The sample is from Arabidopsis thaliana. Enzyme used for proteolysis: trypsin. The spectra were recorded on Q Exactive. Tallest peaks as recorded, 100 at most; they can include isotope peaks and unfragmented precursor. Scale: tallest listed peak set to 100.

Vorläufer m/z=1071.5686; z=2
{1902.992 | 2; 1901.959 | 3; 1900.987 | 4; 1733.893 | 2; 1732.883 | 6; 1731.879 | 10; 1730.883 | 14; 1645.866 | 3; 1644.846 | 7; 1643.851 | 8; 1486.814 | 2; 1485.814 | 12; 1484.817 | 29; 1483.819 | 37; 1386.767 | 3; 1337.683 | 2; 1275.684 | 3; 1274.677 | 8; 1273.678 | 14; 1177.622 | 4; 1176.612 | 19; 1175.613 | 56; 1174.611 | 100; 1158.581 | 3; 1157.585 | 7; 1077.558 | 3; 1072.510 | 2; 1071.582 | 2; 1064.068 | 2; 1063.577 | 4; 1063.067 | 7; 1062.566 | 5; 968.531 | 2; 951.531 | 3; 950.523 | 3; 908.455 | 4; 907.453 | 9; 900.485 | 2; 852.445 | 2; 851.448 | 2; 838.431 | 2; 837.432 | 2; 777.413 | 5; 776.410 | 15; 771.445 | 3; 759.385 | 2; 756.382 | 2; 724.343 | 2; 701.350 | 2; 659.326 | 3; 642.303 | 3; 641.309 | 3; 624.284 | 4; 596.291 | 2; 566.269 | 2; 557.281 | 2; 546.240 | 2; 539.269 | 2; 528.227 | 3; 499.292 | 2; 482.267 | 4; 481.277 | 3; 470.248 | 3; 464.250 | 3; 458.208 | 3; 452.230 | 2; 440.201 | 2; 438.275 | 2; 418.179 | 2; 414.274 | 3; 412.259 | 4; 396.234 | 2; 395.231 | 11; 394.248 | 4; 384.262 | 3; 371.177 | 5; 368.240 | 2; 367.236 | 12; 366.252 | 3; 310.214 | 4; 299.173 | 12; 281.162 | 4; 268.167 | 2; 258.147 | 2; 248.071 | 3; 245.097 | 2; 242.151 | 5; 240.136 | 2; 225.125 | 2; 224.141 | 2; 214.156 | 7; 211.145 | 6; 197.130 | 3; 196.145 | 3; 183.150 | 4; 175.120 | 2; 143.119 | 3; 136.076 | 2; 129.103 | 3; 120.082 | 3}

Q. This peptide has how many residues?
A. Residue count: 19.

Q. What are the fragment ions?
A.
1174.611 → y10
1175.613 → y10 isotope
1483.819 → y13
1484.817 → y13 isotope
1176.612 → y10 2nd isotope
776.410 → y6
1273.678 → y11
1730.883 → y15
367.236 → internal-IVPG
1485.814 → y13 2nd isotope
299.173 → b3
395.231 → b4-NH3
1731.879 → y15 isotope
907.453 → y7
1274.677 → y11 isotope
1643.851 → y14
1063.067 → prec-NH3++
214.156 → a2
1644.846 → y14 isotope
1157.585 → y10-NH3
1732.883 → y15 2nd isotope
211.145 → internal-PI
242.151 → b2
371.177 → internal-C[Carbamidomethyl]PI
777.413 → y6 isotope
1062.566 → prec-H2O++
183.150 → internal-PI-CO
394.248 → b4-H2O
1063.577 → prec-NH3++ isotope
908.455 → y7 isotope
412.259 → b4
482.267 → b5-NH3
310.214 → internal-PIV
281.162 → b3-H2O
1177.622 → y10 3rd isotope
1900.987 → y17
1158.581 → y10-NH3 isotope
481.277 → b5-H2O
470.248 → internal-C[Carbamidomethyl]PIV
950.523 → b9-H2O
1386.767 → y12
458.208 → internal-ISC[Carbamidomethyl]P
1077.558 → y9
197.130 → internal-VP
659.326 → b6
641.309 → b6-H2O
951.531 → b9-H2O isotope
248.071 → internal-SC[Carbamidomethyl]
384.262 → a4
1275.684 → y11 2nd isotope
642.303 → b6-NH3
566.269 → y4
1486.814 → y13 3rd isotope
968.531 → b9
852.445 → b8-H2O isotope
851.448 → b8-H2O
175.120 → y1
225.125 → b2-NH3
396.234 → b4-NH3 isotope
499.292 → b5
756.382 → b7
368.240 → internal-IVPG isotope
759.385 → y6-NH3
268.167 → internal-PGI
224.141 → b2-H2O
258.147 → internal-GIS
418.179 → internal-GISC[Carbamidomethyl]
240.136 → internal-GIS-H2O
452.230 → y3
1733.893 → y15 3rd isotope
136.076 → imm(Y)

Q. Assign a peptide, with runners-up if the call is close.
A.
1. QIGISC[Carbamidomethyl]PIVPGIMPINNYR [near certain, 99%]

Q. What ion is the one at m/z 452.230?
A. m/z 452.230 is due to y3, that is, the last 3 residues (NYR), charge 1+.

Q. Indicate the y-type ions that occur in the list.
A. y1, y3, y4, y6, y7, y9, y10, y11, y12, y13, y14, y15 and y17.

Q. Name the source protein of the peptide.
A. Methylenetetrahydrofolate reductase (NADH) 2 (MTHFR2, O80585), residues 210 to 228.